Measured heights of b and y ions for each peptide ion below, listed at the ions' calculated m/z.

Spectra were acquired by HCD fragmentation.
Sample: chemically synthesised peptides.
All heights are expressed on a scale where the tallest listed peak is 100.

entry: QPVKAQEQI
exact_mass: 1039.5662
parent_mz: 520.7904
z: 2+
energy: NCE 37
mzs: [132.10,260.16,325.19,455.24,524.32,716.39,781.42,815.46]
intensities: [100,26,17,24,39,24,45,14]
label: ["y1","y2","b3","b8++","b5","y6","b7","y7"]

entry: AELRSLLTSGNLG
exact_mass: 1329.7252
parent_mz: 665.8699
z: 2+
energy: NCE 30
mzs: [189.12,201.09,303.17,314.17,360.19,392.24,442.76,447.22,470.27,486.28,514.79,548.27,557.30,571.81,628.35,661.35,670.39,783.47,884.52,971.55,1017.57,1028.57,1130.65,1142.62]
intensities: [37,10,4,1,2,2,6,5,7,3,5,6,7,19,59,2,25,78,47,19,1,33,2,100]
label: ["y2","b2","y3","b3","y4","b7++","b8++","y5","b4","b9++","b10++","y6","b5","b11++","b12++","y7","b6","b7","b8","b9","y10","b10","y11","b11"]

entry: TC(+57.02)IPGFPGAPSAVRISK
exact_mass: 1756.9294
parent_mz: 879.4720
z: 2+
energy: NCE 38
mzs: [147.11,262.09,347.23,375.17,429.26,472.22,503.33,541.82,692.39,760.47,857.52,928.56,985.58,1082.63,1229.70,1286.72,1383.77]
intensities: [1,71,1,6,5,1,2,15,4,1,43,5,13,100,4,12,57]
label: ["y1","b2","y3","b3","y8++","b4","y4","y11++","y14++","y7","y8","y9","y10","y11","y12","y13","y14"]

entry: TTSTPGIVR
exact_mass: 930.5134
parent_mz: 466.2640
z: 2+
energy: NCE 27
mzs: [203.10,271.18,274.19,290.13,321.70,391.18,444.29,541.35,642.39,729.43,830.47]
intensities: [39,20,2,1,3,3,7,93,18,100,5]
label: ["b2","y5++","y2","b3","y6++","b4","y4","y5","y6","y7","y8"]

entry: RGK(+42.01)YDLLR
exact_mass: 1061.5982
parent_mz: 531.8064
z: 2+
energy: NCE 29
mzs: [175.12,288.20,331.67,401.29,547.30,662.33,775.41,888.49,906.50]
intensities: [50,5,4,84,2,100,33,40,18]
label: ["y1","y2","b5++","y3","b4","b5","b6","b7","y7"]

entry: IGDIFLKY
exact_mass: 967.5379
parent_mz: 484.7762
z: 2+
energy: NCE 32
mzs: [171.11,182.08,286.14,310.18,399.22,423.26,546.29,570.33,659.38,683.41,798.44,855.46]
intensities: [28,16,100,88,9,29,40,29,1,15,16,72]
label: ["b2","y1","b3","y2","b4","y3","b5","y4","b6","y5","y6","y7"]